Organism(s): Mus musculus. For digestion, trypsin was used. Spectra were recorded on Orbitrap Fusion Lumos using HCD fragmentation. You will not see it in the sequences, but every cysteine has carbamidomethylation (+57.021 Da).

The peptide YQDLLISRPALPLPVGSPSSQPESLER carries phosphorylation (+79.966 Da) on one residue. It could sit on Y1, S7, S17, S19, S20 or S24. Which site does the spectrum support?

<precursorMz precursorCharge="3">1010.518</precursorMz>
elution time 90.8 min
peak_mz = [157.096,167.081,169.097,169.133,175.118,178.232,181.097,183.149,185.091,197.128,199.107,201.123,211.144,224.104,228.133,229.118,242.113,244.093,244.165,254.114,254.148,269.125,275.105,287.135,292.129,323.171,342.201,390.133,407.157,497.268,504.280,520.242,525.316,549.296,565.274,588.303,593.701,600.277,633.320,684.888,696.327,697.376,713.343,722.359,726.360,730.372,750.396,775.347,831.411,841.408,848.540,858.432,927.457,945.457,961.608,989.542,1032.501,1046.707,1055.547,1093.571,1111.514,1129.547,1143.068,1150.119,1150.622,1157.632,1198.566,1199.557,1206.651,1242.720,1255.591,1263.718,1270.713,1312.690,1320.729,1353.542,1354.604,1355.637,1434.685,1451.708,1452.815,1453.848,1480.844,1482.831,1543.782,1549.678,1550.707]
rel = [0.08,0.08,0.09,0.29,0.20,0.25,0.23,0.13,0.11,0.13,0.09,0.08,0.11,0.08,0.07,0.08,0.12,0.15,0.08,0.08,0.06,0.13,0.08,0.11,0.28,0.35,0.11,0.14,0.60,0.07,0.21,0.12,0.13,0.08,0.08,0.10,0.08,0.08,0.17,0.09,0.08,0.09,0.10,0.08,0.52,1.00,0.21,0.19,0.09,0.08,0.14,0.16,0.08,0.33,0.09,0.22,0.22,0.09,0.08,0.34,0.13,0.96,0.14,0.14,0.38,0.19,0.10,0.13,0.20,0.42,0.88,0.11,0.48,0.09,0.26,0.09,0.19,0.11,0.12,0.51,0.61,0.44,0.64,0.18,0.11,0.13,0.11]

S17 accounts for y10++ at 565.274, y9 at 1032.501 and y10 at 1129.547, which S19 cannot do. The assignment to S17 agrees with y8 at 945.457, y9 at 1032.501 and y10 at 1129.547, while the assignment to S20 does not. The modification must be on S17, not on S24, to fit y6 at 730.372, y8 at 945.457 and y10 at 1129.547. Position of the modification: S17. Written out: YQDLLISRPALPLPVGS[Phospho]PSSQPESLER.

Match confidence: almost certain, 99%
Fragment assignments: 730.372 y6 | 1129.547 y10 | 1255.591 y12-H3PO4 | 1480.844 b13 | 407.157 b3 | 726.360 y14-H3PO4++ | 1451.708 y14-H3PO4 | 1270.713 b11 | 1242.720 a11 | 1093.571 y21-H3PO4++ | 945.457 y8 | 169.133 PV-CO internal | 292.129 b2 | 1320.729 y25-H3PO4++ | 989.542 b8 | 1032.501 y9 | 504.280 y4 | 175.118 y1 | 1206.651 y23-H3PO4++ | 775.347 y14++ | 1157.632 b10 | 633.320 b5 | 858.432 y7 | 244.093 QD internal | 1150.119 b22-H3PO4++ | 390.133 b3-NH3 | 197.128 PV internal | 1549.678 y14 | 183.149 LP-CO internal | 520.242 b4 | 342.201 DLL internal | 287.135 y2-NH3 | 211.144 LP internal | 185.091 PS internal | 713.343 y6-NH3 | 1198.566 y11-H3PO4 | 169.097 PA internal | 565.274 y10++ | 841.408 y7-NH3 | 167.081 PS-H2O internal | 201.123 IS internal | 927.457 y8-H2O | 157.096 VG internal | 275.105 b2-NH3 | 229.118 DL internal | 254.148 PVG internal